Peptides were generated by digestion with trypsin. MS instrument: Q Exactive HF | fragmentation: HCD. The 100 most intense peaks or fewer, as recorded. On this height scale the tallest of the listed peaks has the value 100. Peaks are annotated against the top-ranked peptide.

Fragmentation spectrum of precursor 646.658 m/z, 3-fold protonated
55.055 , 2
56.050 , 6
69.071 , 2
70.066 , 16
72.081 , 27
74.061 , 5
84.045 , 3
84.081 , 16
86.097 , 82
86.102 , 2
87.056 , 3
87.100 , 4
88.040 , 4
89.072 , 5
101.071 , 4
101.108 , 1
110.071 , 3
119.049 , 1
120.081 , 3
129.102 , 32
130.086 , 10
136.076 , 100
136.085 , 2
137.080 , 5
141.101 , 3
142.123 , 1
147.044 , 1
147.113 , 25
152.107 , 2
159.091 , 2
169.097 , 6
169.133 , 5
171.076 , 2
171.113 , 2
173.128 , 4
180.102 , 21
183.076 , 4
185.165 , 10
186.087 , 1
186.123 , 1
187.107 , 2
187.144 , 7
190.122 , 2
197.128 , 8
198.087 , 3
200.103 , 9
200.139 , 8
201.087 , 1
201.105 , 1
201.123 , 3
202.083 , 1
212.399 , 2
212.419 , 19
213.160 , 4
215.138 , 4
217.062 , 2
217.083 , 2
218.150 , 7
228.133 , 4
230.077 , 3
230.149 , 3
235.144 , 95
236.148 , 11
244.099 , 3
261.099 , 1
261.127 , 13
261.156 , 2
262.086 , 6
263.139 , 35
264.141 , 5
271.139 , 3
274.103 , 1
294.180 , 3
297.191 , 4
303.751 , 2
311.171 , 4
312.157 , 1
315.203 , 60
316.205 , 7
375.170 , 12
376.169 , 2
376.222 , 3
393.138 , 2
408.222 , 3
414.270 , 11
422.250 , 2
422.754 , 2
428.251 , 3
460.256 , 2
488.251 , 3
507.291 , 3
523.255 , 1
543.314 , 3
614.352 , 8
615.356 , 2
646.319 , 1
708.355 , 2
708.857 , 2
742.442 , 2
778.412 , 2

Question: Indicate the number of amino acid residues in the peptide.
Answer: Its length is 17 residues.

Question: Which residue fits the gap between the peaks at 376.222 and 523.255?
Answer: The residue matching the gap of 147.033 is methionine (M) with oxidation, residue mass 147.035.

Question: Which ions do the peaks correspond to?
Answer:
m/z 147.11: y1 +K
m/z 74.06: y1++
m/z 218.15: y2 +A
m/z 315.20: y3 +P
m/z 414.27: y4 +V
m/z 543.31: y5 +E
m/z 614.35: y6 +A
m/z 742.44: y7 +K
m/z 422.25: y8++ +T
m/z 708.36: y13++
m/z 263.14: b2 +YV
m/z 376.22: b3 +I
m/z 523.26: b4 +M[+15.9949]
m/z 129.10: y1-H2O
m/z 130.09: y1-NH3
m/z 200.14: y2-H2O
m/z 201.12: y2-NH3
m/z 297.19: y3-H2O
m/z 235.14: a2
m/z 141.10: int(PA-CO)
m/z 169.10: int(PA)
m/z 169.13: int(VP-CO)
m/z 183.08: int(AE-H2O)
m/z 185.17: int(VI-CO)
m/z 197.13: int(VP)
m/z 201.09: int(AE)
m/z 213.16: int(VI)
m/z 217.08: int(DT)
m/z 228.13: int(NL)
m/z 230.15: int(TK)
m/z 261.13: int(IM[+15.9949])
m/z 262.09: int(M[+15.9949]N)
m/z 375.17: int(IM[+15.9949]N)
m/z 428.25: int(KAEV)
m/z 488.25: int(IM[+15.9949]NL)
m/z 70.07: imm P
m/z 72.08: imm V
m/z 84.05: imm E-H2O
m/z 84.08: imm K-NH3
m/z 86.10: imm L/I
m/z 87.06: imm N
m/z 88.04: imm D
m/z 101.11: imm K
m/z 136.08: imm Y
m/z 87.10: imm L/I isotope
m/z 137.08: imm Y isotope
m/z 236.15: a2 isotope
m/z 264.14: b2 isotope
m/z 316.21: y3 isotope
m/z 376.17: int(IM[+15.9949]N) isotope
m/z 422.75: y8++ isotope
m/z 615.36: y6 isotope
m/z 708.86: y13++ isotope

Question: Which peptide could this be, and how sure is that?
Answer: YVIM[+15.9949]NLDDDTKAEVPAK [very high]

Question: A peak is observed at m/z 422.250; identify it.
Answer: The signal at m/z 422.250 corresponds to y8++, namely the last 8 residues (TKAEVPAK), charge 2+.

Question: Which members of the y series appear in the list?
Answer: y1, y2, y3, y4, y5, y6, y7, y8 and y13.

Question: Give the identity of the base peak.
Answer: m/z 136.076 is imm Y: the immonium ion of tyrosine.